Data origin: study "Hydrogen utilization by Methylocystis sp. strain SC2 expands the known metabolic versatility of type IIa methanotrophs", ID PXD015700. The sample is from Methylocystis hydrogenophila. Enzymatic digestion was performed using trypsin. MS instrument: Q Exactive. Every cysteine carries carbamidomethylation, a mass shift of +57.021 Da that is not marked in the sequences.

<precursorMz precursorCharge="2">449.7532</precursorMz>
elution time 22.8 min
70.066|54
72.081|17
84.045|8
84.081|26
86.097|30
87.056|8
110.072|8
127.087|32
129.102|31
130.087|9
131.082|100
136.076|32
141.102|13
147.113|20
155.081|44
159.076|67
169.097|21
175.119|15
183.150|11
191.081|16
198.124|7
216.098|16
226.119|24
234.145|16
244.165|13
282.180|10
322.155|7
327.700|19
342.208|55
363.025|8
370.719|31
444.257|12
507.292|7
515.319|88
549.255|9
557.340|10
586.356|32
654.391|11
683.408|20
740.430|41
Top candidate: SAGPAPAISK, very high
Elemental formula: C39H67N11O13
Monoisotopic mass: 897.4920 Da
Precursor error: -0.1 ppm
Bonds covered: 6 of 9
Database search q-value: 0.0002
Measured neutral mass: 897.492 Da
Order taken from the database: S1-A2, P6-I8
Annotation:
m/z 70.066: imm. P
m/z 84.081: imm. K-NH3
m/z 86.097: imm. L/I
m/z 127.087: internal-GP-CO
m/z 129.102: y1-H2O+
m/z 130.087: y1-NH3+
m/z 131.082: a2+
m/z 141.102: internal-PA-CO
m/z 147.113: y1+
m/z 155.081: internal-GP
m/z 159.076: b2+
m/z 169.097: internal-PA
m/z 216.098: b3+
m/z 226.119: internal-AGP
m/z 234.145: y2+
m/z 282.180: internal-PAI
m/z 342.208: y7++
m/z 370.719: y8++
m/z 515.319: y5+
m/z 586.356: y6+
m/z 683.408: y7+
m/z 740.430: y8+